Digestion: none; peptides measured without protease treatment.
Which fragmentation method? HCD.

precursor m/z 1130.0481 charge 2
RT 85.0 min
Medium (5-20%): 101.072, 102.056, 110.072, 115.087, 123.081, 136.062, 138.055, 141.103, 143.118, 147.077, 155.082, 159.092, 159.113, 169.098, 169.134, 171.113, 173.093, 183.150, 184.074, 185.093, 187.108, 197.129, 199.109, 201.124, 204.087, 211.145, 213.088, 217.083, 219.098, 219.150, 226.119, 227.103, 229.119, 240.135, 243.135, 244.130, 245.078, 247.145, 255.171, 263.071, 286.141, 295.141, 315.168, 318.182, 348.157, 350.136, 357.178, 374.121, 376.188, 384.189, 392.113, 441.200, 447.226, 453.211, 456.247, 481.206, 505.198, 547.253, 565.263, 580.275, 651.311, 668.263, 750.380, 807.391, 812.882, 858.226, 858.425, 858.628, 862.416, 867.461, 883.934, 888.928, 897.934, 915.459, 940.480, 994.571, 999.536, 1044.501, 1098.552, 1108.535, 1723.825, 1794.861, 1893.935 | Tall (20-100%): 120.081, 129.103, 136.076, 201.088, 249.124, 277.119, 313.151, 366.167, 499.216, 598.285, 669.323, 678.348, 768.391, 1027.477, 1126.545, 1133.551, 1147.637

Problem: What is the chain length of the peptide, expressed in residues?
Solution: Peptide length = 21 residues.

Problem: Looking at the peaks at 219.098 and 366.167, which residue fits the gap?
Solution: Subtraction gives 147.069, which matches the residue mass of phenylalanine (F) (147.068).

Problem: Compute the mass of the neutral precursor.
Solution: 2258.082 Da [(m/z − 1.00728) × 2].

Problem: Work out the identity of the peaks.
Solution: 219.098: y2; 366.167: y3; 1133.551: y11; 315.168: b3; 565.263: b5; 678.348: b6; 807.391: b7; 1027.477: b9; 1126.545: b10; 812.882: b15 2+; 1723.825: b16; 862.416: b16 2+; 1794.861: b17; 897.934: b17 2+; 1893.935: b18; 201.088: y2-H2O; 348.157: y3-H2O; 447.226: y4-H2O; 384.189: b4-H2O; 547.253: b5-H2O; 1108.535: b10-H2O; 888.928: b17-H2O 2+; 1098.552: a10; 286.141: int ADV; 295.141: int PSQ-H2O; 313.151: int PSQ; 318.182: int AVF; 350.136: int EGY; 357.178: int ADVA; 376.188: int VFE; 499.216: int PSQAD; 598.285: int PSQADV; 101.072: Q immonium; 102.056: E immonium; 120.081: F immonium; 136.076: Y immonium

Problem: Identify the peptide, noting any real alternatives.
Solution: ADKSYIEGYVPSQADVAVFEA, 99%

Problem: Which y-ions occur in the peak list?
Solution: y2, y3 and y11.

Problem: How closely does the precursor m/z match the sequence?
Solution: Taking 1130.0444 as the calculated m/z, the error equals +3.3 ppm.

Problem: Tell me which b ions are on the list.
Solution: b3, b5, b6, b7, b9, b10, b15, b16, b17 and b18.